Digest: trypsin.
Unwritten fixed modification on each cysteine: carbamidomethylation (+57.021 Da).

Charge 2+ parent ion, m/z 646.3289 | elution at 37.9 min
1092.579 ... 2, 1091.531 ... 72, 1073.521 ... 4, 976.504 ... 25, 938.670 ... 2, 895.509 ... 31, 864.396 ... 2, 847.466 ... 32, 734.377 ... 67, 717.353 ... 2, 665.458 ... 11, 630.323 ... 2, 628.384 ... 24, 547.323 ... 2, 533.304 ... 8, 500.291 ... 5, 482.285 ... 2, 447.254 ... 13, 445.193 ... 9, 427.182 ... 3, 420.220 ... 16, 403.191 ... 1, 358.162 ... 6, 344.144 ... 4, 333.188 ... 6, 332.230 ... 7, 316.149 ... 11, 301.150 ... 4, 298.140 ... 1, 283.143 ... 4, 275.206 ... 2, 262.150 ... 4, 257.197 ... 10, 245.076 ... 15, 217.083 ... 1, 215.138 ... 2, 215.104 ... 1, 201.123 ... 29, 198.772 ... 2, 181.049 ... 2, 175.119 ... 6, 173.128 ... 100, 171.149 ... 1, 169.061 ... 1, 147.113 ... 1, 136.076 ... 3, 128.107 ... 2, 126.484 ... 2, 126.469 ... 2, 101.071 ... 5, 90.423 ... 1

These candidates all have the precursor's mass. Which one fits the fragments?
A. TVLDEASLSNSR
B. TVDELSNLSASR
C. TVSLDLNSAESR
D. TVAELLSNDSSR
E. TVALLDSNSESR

B
Matched ions (b and y): 5 for A, 12 for B, 4 for C, 4 for D and 4 for E.

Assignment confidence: 0.99
Fragment matches: a2 = 173.128, y1 = 175.119, b2 = 201.123, int. VD = 215.104, int. DE-28 = 217.083, int. DE = 245.076, y2 = 262.150, b3-18 = 298.140, b3 = 316.149, y3 = 333.188, int. VDE = 344.144, int. DEL = 358.162, y4-17 = 403.191, y4 = 420.220, b4-18 = 427.182, b4 = 445.193, y5 = 533.304, y6-17 = 630.323, y7-17 = 717.353, y7 = 734.377, y8 = 847.466, y9 = 976.504, y10-18 = 1073.521, y10 = 1091.531